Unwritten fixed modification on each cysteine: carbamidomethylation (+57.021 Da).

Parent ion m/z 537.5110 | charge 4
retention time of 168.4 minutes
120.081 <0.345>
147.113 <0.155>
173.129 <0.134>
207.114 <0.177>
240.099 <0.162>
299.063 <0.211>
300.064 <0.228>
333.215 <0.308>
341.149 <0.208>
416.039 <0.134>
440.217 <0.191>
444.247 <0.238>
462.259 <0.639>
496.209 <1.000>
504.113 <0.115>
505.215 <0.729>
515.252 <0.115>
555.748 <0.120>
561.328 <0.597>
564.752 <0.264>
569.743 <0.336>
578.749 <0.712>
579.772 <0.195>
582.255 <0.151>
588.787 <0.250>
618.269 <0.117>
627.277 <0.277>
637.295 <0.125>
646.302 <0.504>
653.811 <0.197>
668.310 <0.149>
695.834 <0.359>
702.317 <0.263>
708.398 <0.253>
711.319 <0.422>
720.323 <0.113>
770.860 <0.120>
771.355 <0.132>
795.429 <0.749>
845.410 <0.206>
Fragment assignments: none
First choice: not identified
Neutral mass: 2146.015 Da

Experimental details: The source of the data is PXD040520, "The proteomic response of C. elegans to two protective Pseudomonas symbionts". Species sampled: Caenorhabditis elegans. Sample conditions: material: whole body; genotype: wild type; treatment: Pseudomonas lurida MYb11; time: 12 h post L4 (young adult); medium: peptone-free medium plates. Cleavage enzyme: trypsin. Acquisition: HCD on Orbitrap Fusion Lumos.